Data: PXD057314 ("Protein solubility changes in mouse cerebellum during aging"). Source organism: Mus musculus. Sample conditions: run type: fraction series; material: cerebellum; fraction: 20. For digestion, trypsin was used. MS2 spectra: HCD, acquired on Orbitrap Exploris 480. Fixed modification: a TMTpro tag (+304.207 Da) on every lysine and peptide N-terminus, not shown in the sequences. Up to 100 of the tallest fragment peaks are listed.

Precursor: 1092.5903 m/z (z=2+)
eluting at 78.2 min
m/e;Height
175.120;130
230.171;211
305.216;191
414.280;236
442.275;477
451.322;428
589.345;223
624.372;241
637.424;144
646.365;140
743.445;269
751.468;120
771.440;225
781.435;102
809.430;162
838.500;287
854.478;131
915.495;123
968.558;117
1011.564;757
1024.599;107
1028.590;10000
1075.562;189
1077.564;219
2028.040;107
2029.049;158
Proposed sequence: HFGYTSYSVSNSVK (99%)
Theoretical neutral mass: 2183.1508 Da | Intensity explained: 17% | Bonds covered: 9 of 13 | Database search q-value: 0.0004
Matched peaks:
451.32	y1
637.42	y3
751.47	y4
838.50	y5
1024.60	y7
442.28	b1
589.35	b2
646.37	b3
809.43	b4
414.28	a1
781.44	a4
305.22	cleaved tag